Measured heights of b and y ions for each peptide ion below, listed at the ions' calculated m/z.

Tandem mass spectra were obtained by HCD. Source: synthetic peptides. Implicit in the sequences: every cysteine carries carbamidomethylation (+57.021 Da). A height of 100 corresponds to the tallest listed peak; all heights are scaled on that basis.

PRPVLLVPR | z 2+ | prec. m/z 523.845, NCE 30
175.119 18 y_1
254.161 67 b_2
272.172 9 y_2
397.268 5 y_7^2+
484.324 1 y_4
563.366 1 b_5
597.408 5 y_5
676.450 7 b_6
775.519 21 b_7
793.529 100 y_7
872.572 2 b_8

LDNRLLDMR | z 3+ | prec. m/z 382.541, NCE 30
175.119 17 y_1
229.118 3 b_2
250.135 1 b_4^2+
306.159 100 y_2
421.186 10 y_3
459.253 43 y_7^2+
499.262 7 b_4
516.766 57 y_8^2+
534.270 7 y_4
612.346 33 b_5
647.354 7 y_5

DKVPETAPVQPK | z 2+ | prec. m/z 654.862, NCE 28
147.113 6 y_1
244.129 29 b_2
244.166 10 y_2
343.198 58 b_3
483.766 19 y_9^2+
533.301 9 y_10^2+
568.345 5 y_5
740.430 4 y_7
966.525 100 y_9
1065.557 11 b_10
1065.594 11 y_10

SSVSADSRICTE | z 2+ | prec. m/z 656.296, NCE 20
148.060 7 y_1
175.071 15 b_2
249.108 50 y_2
274.140 15 b_3
361.172 24 b_4
395.688 1 b_8^2+
409.139 42 y_3
432.209 10 b_5
452.230 2 b_9^2+
476.214 2 y_8^2+
519.730 9 y_9^2+
522.223 11 y_4
532.245 10 b_10^2+
547.236 9 b_6
569.264 48 y_10^2+
582.769 18 b_11^2+
612.780 4 y_11^2+
634.268 3 b_7
678.324 9 y_5
765.356 25 y_6
790.369 18 b_8
880.383 62 y_7
903.453 42 b_9
951.420 45 y_8
1038.452 100 y_9
1063.484 42 b_10
1137.521 8 y_10
1164.531 7 b_11

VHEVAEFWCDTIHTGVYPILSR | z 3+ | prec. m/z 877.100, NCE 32
175.119 12 y_1
237.135 100 b_2
262.151 8 y_2
366.177 79 b_3
375.235 8 y_3
465.246 12 b_4
536.283 10 b_5
571.819 16 y_10^2+
585.372 34 y_5
665.325 13 b_6
748.435 26 y_6
812.394 10 b_7
816.414 8 y_14^2+
904.525 51 y_8
909.454 11 y_15^2+
982.988 12 y_16^2+
1005.573 53 y_9
1047.509 5 y_17^2+
1083.028 14 y_18^2+
1132.562 19 y_19^2+
1142.632 63 y_10
1158.504 5 b_9
1197.083 23 y_20^2+
1255.716 9 y_11
1356.763 8 y_12
1471.790 12 y_13
1631.821 8 y_14